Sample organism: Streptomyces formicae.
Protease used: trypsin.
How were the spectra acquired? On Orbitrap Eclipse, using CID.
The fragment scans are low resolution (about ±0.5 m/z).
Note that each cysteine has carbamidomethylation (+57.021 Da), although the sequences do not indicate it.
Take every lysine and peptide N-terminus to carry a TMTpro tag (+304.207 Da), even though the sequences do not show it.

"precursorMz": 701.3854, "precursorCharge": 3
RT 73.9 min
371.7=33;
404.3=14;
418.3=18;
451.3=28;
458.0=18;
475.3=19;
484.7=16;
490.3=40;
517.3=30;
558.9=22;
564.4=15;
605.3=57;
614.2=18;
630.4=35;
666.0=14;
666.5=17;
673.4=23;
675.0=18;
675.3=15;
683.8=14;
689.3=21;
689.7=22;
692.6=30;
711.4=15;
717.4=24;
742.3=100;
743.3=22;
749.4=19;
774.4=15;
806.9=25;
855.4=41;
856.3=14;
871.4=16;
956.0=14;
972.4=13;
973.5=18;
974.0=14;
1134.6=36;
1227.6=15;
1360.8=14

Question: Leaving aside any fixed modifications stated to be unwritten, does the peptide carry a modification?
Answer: No, none.

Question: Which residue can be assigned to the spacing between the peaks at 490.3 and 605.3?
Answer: Delta = 115.0; match: aspartate (D) (residue mass 115.0).

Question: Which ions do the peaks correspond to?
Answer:
- y6^2, 371.7
- b1, 418.3
- y8^2, 484.7
- y4, 490.3
- b2, 517.3
- b9-H2O^2, 558.9
- y5, 605.3
- y11^2, 614.2
- b3, 630.4
- b4, 717.4
- y6, 742.3
- y6 iso1, 743.3
- b12^2, 749.4
- b5, 774.4
- b13^2, 806.9
- y7, 855.4
- y7 iso1, 856.3
- b14^2, 871.4
- b9, 1134.6
- y11, 1227.6
- b11, 1360.8

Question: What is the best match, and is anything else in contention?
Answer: IVLSGTGSDLLHDESVR
Chance of being right: 0.99

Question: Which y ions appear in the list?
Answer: y4, y5, y6, y7, y8 and y11.

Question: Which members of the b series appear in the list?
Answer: b1, b2, b3, b4, b5, b9, b11, b12, b13 and b14.

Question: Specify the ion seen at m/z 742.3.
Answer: m/z 742.3: y6, the last 6 residues (HDESVR), charge 1+.

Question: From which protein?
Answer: Branched-chain amino acid transport ATP-binding protein LivF (KY5_1968, A0A291Q651), residues 215 to 231.